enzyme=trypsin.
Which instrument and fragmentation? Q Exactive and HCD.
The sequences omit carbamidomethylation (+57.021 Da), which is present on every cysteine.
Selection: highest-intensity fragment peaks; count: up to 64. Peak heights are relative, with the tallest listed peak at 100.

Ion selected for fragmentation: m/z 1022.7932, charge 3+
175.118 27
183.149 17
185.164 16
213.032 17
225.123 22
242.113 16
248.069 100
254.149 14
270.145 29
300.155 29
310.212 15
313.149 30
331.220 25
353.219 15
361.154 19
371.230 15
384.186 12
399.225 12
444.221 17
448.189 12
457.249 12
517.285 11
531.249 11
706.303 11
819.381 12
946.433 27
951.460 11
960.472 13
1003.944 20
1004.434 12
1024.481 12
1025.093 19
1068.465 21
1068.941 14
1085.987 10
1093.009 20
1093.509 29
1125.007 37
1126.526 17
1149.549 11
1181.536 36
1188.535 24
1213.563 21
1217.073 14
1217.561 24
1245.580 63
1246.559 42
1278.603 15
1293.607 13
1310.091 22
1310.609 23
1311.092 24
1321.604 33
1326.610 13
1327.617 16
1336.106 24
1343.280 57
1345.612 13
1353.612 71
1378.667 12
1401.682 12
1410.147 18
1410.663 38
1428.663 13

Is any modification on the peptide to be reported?
Yes, modified as follows: oxidation on M15.

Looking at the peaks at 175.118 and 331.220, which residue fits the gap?
The spacing of 156.102 matches arginine (R), whose residue mass is 156.101.

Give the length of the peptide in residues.
Residue count: 27.

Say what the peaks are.
| m/z | ion |
|---|---|
| 175.12 | y1 |
| 331.22 | y2 |
| 517.29 | y4 |
| 1188.54 | y9 |
| 946.43 | y16^2 |
| 1003.94 | y17^2 |
| 1068.47 | y18^2 |
| 1125.01 | y19^2 |
| 1181.54 | y20^2 |
| 1217.07 | y21^2 |
| 1245.58 | y22^2 |
| 1310.09 | y23^2 |
| 1353.61 | y24^2 |
| 1410.15 | y25^2 |
| 248.07 | b2 |
| 361.15 | b3 |
| 448.19 | b4 |
| 1093.01 | y19-CH4SO^2 |
| 1149.55 | y20-CH4SO^2 |
| 1093.51 | y19-CH4SO^2 isotope |

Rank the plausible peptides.
SCISEGAIIEDSLLM(+15.99)GADYYETDADRR (almost certain, 99%)

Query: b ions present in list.
b2, b3 and b4.